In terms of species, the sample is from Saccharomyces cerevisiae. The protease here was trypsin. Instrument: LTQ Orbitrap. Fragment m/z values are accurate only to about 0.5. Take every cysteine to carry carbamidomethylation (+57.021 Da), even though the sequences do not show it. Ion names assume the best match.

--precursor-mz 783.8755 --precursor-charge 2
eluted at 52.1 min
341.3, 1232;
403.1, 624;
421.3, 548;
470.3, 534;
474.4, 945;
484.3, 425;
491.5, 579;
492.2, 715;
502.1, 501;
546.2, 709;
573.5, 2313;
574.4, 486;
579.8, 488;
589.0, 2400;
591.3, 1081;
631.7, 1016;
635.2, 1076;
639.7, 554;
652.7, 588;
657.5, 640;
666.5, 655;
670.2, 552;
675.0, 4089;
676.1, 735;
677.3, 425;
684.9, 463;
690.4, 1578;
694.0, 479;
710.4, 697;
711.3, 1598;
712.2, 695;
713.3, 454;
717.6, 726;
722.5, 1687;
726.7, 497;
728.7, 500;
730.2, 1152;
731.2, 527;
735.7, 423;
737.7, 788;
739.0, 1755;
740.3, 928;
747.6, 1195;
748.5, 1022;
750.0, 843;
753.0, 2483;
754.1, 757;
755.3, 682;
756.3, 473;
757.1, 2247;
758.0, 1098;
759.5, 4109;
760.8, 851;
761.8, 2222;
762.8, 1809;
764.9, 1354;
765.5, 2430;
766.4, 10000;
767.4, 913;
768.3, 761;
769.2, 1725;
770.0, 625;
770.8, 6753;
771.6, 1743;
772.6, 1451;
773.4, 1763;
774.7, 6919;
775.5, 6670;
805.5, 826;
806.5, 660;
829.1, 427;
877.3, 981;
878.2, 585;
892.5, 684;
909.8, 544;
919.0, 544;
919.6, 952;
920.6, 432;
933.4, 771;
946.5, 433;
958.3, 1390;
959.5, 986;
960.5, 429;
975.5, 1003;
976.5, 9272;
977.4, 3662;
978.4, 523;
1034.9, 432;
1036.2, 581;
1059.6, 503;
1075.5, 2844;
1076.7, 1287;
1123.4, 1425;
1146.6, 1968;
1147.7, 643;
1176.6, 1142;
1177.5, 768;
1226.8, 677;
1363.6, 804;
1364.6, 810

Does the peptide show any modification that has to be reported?
Affirmative: a heavy SILAC label on K15.

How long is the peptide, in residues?
15 residues long.

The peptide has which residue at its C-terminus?
It is lysine (K).

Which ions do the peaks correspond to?
690.4  y6
805.5  y7 +D
919.6  y8 +N
976.5  y9 +G
1075.5  y10 +V
1146.6  y11 +A
675.0  y13 2+ +SD
710.4  y14 2+ +A
421.3  b4
492.2  b5 +A
591.3  b6 +V
877.3  b9 +GND
978.4  b10 +T
403.1  b4-H2O
774.7  parent-H2O 2+
878.2  b9 M+1
920.6  y8 M+1
977.4  y9 M+1
1076.7  y10 M+1
1147.7  y11 M+1

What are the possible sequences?
1. FASDAVGNDTLEHGK(+6), 99%

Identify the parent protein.
NAD-specific glutamate dehydrogenase (GDH2, P33327), residues 148 to 162.

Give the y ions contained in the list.
y6, y7, y8, y9, y10, y11, y13 and y14.

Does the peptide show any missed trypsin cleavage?
None present.

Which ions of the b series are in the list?
b4, b5, b6, b9 and b10.